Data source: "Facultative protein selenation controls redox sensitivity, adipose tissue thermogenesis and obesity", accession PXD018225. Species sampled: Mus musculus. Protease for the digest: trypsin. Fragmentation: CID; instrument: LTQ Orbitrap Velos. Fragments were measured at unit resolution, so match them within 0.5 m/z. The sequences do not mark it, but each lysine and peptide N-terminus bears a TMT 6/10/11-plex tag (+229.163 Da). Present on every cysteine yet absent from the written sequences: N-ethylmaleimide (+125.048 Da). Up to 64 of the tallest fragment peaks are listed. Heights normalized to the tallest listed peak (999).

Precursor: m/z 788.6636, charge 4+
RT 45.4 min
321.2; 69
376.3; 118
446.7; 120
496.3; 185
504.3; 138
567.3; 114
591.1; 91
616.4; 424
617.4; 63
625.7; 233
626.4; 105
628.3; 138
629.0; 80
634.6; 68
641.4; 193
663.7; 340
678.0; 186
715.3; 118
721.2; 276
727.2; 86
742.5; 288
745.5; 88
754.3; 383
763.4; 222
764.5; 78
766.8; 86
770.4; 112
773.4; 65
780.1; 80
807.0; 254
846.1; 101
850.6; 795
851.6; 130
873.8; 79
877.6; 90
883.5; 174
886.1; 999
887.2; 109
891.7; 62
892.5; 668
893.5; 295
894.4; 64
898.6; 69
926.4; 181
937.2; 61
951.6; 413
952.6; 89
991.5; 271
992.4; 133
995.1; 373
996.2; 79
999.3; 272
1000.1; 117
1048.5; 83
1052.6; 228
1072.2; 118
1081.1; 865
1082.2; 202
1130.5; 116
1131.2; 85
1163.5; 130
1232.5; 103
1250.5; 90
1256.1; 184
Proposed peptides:
- ISADFEVGDSMASEEVKQEHQK - 99%
Elemental formula: C127[13C]12H222N31[15N]3O46S | Matched intensity: 70% | Protein: Conserved oligomeric Golgi complex subunit 4 (Cog4, Q8R1U1) | Species: Mus musculus | Precursor neutral mass: 3150.625 Da | Stretches of unproven order: S2-D4, V16-K17
Matched peaks: y3++ 321.2, y1 376.3, y2 504.3, b4 616.4, b4 iso1 617.4, y3 641.4, y13+++ 663.7, y7++ 678.0, y8++ 742.5, b5-H2O 745.5, y16+++ 754.3, b5 763.4, b5 iso1 764.5, y4 770.4, y9++ 807.0, y10++ 850.6, y11++ 886.1, b6 892.5, b6 iso1 893.5, y5 898.6, y21+++ 937.2, y12++ 951.6, b7 991.5, b7 iso1 992.4, y13++ 995.1, b8 1048.5, y14++ 1052.6, y15-H2O++ 1072.2, y15++ 1081.1, y16++ 1130.5, b9 1163.5, b10 1250.5, b19++ 1256.1